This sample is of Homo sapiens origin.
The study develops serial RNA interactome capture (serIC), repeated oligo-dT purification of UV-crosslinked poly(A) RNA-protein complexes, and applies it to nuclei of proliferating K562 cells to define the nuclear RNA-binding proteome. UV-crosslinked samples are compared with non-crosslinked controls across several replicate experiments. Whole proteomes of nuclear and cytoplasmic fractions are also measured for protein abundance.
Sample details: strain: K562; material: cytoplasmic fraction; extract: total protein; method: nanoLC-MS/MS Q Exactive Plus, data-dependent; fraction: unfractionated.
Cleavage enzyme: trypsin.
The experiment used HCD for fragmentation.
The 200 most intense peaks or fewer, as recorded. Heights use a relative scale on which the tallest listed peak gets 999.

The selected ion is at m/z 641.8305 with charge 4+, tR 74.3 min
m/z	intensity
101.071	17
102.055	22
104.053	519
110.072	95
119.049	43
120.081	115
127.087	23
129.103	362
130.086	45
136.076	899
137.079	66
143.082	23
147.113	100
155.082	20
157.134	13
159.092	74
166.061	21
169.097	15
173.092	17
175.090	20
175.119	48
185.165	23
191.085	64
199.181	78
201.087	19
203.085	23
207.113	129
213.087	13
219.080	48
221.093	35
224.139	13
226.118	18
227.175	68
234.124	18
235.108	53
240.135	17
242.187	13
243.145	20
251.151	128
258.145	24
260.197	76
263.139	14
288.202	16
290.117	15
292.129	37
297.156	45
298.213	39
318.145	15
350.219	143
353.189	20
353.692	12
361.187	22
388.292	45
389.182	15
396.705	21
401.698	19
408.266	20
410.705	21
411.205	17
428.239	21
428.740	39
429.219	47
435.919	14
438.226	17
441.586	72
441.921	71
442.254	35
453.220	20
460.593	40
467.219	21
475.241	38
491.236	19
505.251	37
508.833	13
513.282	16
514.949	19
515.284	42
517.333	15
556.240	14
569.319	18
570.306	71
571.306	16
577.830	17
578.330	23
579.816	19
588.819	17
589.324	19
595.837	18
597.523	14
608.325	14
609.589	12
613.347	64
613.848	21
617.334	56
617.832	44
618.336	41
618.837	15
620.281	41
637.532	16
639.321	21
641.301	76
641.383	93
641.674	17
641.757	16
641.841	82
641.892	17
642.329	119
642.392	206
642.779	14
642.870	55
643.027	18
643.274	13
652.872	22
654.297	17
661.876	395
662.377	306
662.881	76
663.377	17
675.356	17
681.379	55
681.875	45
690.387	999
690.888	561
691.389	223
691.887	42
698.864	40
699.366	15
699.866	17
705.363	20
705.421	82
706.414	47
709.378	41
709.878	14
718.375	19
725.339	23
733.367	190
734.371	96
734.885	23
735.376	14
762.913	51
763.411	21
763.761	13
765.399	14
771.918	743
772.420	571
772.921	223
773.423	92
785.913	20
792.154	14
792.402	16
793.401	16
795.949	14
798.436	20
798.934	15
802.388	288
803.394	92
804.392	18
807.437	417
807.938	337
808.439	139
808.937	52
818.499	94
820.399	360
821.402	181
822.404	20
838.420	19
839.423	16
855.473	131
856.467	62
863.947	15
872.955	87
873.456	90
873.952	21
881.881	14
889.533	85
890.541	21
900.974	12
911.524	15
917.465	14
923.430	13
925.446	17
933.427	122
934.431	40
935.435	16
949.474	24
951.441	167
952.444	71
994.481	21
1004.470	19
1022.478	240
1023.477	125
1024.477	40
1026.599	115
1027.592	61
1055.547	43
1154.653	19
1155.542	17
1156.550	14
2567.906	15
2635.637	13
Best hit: IHVYGYSMAYGPAQHAISTEKIK, firm
PTMs: none
Formula: C117H178N30O33S
Calculated mass: 2563.2893 Da
Precursor error: +1.4 ppm
Backbone bonds with an ion: 20 of 22
From protein: 14 kDa phosphohistidine phosphatase (PHPT1, Q9NRX4)
Protein positions: 88-110
Neutral mass: 2563.293 Da
Fragment matches:
immonium Q	101.071
immonium E	102.055
immonium M	104.053
immonium H	110.072
int(GP-CO)	127.087
y(1)-H2O	129.103
y(1)-NH3	130.086
immonium Y	136.076
immonium Y 13C	137.079
y(1)	147.113
int(GP)	155.082
int(PA)	169.097
int(MA-CO)	175.090
int(SM-CO)	191.085
int(MA)	203.085
int(AY-CO)	207.113
int(SM)	219.080
int(YG)	221.093
int(GPA)	226.118
int(AY)	235.108
int(EK-H2O)	240.135
y(2)-H2O	242.187
b(2)	251.151
int(EK)	258.145
y(2)	260.197
int(VY)	263.139
int(SMA)	290.117
int(AYG)	292.129
int(PAQ)	297.156
int(YGP)	318.145
b(3)	350.219
y(3)	388.292
int(AYGP)	389.182
b(7)-H2O^2	401.698
b(7)^2	410.705
b(7)^2 13C	411.205
y(12)^3	441.586
y(12)^3 13C	441.921
y(12)^3 13C2	442.254
y(13)^3	460.593
b(8)-H2O^2	467.219
int(PAQHA)	505.251
b(4)	513.282
y(14)^3	514.949
y(4)	517.333
y(10)-NH3^2	569.319
b(5)	570.306
b(5) 13C	571.306
y(10)^2	577.830
y(10)^2 13C	578.330
y(11)^2	613.347
y(11)^2 13C	613.848
int(PAQHAI)	618.336
y(12)-H2O^2	652.872
y(12)^2	661.876
y(12)^2 13C	662.377
y(12)^2 13C2	662.881
y(12)^2 13C3	663.377
y(13)-H2O^2	681.379
y(13)-H2O^2 13C	681.875
y(13)^2	690.387
y(13)^2 13C	690.888
y(13)^2 13C2	691.389
y(13)^2 13C3	691.887
y(6)	705.421
b(6)	733.367
b(6) 13C	734.371
b(6) 13C2	735.376
y(14)-H2O^2	762.913
y(14)-H2O^2 13C	763.411
y(14)^2	771.918
y(14)^2 13C	772.420
y(14)^2 13C2	772.921
y(14)^2 13C3	773.423
a(7)	792.402
a(7) 13C	793.401
y(15)-H2O^2	798.436
y(15)-H2O^2 13C	798.934
b(7)-H2O	802.388
b(7)-H2O 13C	803.394
b(7)-H2O 13C2	804.392
y(15)^2	807.437
y(15)^2 13C	807.938
y(15)^2 13C2	808.439
y(15)^2 13C3	808.937
y(7)	818.499
b(7)	820.399
b(7) 13C	821.402
b(7) 13C2	822.404
y(16)-H2O^2	863.947
y(16)^2	872.955
y(16)^2 13C	873.456
y(16)^2 13C2	873.952
y(8)	889.533
y(8) 13C	890.541
b(8)-H2O	933.427
b(8)-H2O 13C	934.431
b(8)-H2O 13C2	935.435
b(8)	951.441
b(8) 13C	952.444
a(9)	994.481
b(9)-H2O	1004.470
b(9)	1022.478
b(9) 13C	1023.477
b(9) 13C2	1024.477
y(9)	1026.599
y(10)	1154.653